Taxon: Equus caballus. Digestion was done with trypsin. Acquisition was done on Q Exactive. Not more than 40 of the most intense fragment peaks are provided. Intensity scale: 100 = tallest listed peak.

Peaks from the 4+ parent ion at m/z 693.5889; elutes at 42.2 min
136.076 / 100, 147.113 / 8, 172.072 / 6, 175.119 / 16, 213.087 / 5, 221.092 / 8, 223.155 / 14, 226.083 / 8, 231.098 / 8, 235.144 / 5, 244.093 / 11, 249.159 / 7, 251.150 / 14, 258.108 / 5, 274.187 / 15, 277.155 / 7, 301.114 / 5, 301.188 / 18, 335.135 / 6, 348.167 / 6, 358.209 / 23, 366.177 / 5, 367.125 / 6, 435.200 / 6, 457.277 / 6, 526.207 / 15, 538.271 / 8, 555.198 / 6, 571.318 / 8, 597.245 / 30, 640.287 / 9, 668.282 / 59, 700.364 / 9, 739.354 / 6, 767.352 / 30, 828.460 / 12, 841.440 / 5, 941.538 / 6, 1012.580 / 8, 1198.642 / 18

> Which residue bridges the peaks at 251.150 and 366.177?
Delta = 115.027; match: aspartate (D) (residue mass 115.027).

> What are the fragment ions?
147.11 = y1 +K, 301.19 = y3 +PG, 358.21 = y4 +G, 457.28 = y5 +V, 571.32 = y6 +N, 700.36 = y7 +E, 828.46 = y8 +K, 941.54 = y9 +L, 1012.58 = y10 +A, 1198.64 = y12 +GE, 251.15 = b2 +HI, 366.18 = b3 +D, 526.21 = b4 +C(cam), 597.25 = b5 +A, 668.28 = b6 +A, 767.35 = b7 +V, 348.17 = b3-H2O, 223.16 = a2, 640.29 = a6, 739.35 = a7, 172.07 = int(GN), 213.09 = int(ET-H2O), 221.09 = int(YG), 226.08 = int(NE-H2O), 231.10 = int(ET), 244.09 = int(NE), 258.11 = int(GEA), 301.11 = int(GNE), 335.14 = int(YGN), 136.08 = immonium Y

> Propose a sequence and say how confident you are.
1. HIDC(cam)AAVYGNETEIGEALKENVGPGK, probability 0.99

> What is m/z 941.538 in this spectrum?
m/z 941.538, ion y9, the last 9 residues (LKENVGPGK), charge 1+.

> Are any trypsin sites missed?
1, C-terminal to K19.